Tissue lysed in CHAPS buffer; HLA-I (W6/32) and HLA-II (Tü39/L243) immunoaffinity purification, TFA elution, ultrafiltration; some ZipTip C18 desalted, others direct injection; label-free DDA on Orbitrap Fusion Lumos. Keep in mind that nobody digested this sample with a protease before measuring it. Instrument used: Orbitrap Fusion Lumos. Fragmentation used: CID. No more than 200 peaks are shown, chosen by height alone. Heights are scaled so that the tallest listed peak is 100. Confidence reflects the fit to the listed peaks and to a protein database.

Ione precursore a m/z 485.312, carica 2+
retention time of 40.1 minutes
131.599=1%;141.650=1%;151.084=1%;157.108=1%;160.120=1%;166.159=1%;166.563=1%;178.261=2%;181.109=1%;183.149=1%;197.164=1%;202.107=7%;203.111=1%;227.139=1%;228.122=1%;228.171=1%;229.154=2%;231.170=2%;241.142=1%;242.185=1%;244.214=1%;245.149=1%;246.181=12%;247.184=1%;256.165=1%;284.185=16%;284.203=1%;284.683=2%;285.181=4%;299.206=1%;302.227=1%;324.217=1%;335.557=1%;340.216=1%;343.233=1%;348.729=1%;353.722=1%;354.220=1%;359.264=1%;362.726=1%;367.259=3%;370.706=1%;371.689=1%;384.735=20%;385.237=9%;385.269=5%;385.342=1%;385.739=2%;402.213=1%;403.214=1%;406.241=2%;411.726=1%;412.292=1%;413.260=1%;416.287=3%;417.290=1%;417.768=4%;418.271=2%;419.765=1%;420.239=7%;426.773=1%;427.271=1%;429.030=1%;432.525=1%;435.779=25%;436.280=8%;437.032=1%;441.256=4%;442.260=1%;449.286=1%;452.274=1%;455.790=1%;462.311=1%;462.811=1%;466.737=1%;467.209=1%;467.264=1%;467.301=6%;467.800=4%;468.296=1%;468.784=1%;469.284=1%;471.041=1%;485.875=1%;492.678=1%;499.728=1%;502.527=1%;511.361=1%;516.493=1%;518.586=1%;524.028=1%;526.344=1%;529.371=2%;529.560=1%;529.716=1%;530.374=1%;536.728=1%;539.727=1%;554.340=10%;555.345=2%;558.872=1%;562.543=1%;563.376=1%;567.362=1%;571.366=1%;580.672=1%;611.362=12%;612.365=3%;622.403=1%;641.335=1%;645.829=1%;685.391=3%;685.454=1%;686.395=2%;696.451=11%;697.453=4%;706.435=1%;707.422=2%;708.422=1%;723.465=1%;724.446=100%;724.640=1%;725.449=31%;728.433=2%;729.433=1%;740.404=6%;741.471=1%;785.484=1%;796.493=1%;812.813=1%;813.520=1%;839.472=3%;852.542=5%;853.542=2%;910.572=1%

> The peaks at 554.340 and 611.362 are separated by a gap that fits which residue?
A residue mass of 57.021, that of glycine (G), matches the observed gap of 57.022.

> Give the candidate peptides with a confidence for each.
RQGVLGIKV
Chance of being right: 99%

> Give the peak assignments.
228.171: y2-H2O, 229.154: y2-NH3, 242.185: internal IK, 246.181: y2, 247.184: y2 iso1, 299.206: internal GIK, 343.233: y7 2+, 353.722: b7-H2O 2+, 354.220: b7-H2O 2+ iso1, 359.264: y3, 362.726: b7 2+, 412.292: internal LGIK, 413.260: a4, 416.287: y4, 417.290: y4 iso1, 417.768: b8-H2O 2+, 418.271: b8-H2O 2+ iso1, 426.773: b8 2+, 427.271: b8 2+ iso1, 441.256: b4, 442.260: b4 iso1, 526.344: a5, 529.371: y5, 530.374: y5 iso1, 554.340: b5, 555.345: b5 iso1, 611.362: b6, 612.365: b6 iso1, 685.454: y7, 696.451: a7, 697.453: a7 iso1, 706.435: b7-H2O, 707.422: b7-NH3, 708.422: b7-NH3 iso1, 724.446: b7, 725.449: b7 iso1, 796.493: y8-NH3, 813.520: y8, 852.542: b8, 853.542: b8 iso1

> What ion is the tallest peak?
What appears at m/z 724.446 is b7, namely the first 7 residues (RQGVLGI), charge 1+.

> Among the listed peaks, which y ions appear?
y2, y3, y4, y5, y7 and y8.

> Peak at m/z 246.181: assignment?
Identity of m/z 246.181: y2 - the last 2 residues (KV), charge 1+.